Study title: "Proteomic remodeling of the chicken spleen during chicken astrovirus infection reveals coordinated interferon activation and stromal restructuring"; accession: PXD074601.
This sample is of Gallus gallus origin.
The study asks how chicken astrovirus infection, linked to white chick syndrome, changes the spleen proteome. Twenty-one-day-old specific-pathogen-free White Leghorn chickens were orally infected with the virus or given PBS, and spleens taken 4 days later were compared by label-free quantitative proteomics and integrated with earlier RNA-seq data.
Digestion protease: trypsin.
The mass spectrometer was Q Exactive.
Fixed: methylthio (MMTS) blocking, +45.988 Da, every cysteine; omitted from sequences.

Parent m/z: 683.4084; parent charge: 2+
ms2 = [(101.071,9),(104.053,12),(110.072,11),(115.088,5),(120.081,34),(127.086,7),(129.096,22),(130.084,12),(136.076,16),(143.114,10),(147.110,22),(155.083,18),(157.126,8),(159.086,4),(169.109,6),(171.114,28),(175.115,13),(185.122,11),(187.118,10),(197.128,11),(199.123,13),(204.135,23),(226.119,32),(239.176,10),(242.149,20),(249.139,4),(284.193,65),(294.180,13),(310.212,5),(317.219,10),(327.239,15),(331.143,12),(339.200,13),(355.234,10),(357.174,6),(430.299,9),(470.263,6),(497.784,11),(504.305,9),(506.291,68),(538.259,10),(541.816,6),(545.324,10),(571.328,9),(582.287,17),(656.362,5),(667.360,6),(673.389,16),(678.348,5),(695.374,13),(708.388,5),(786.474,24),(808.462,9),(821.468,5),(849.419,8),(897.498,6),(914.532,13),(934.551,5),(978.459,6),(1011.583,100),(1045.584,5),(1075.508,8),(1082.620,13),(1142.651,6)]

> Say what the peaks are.
204.135 [y2], 317.219 [y3], 430.299 [y4], 545.324 [y5], 673.389 [y6], 786.474 [y7], 914.532 [y8], 1011.583 [y9], 506.291 [y9 2+], 1082.620 [y10], 541.816 [y10 2+], 171.114 [b2], 284.193 [b3], 355.234 [b4], 130.084 [y1-NH3], 656.362 [y6-NH3], 897.498 [y8-NH3], 497.784 [y9-NH3 2+], 327.239 [a4], 226.119 [int(PQ)], 242.149 [int(QI)], 339.200 [int(PQI)], 357.174 [int(IQD)], 470.263 [int(IQDL)], 582.287 [int(PQIQD)], 695.374 [int(PQIQDL)], 101.071 [imm. Q]

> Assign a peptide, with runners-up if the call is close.
LGLAPQIQDLLGK (99%)

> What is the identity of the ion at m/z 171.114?
Peak m/z 171.114 -> b2: the first 2 residues (LG), charge 1+.

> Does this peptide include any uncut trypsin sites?
No site was missed.

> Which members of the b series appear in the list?
b2, b3 and b4.

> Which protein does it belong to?
IQ motif containing GTPase activating protein 2 (IQGAP2, A0A8V0Y7K9), residues 159 to 171.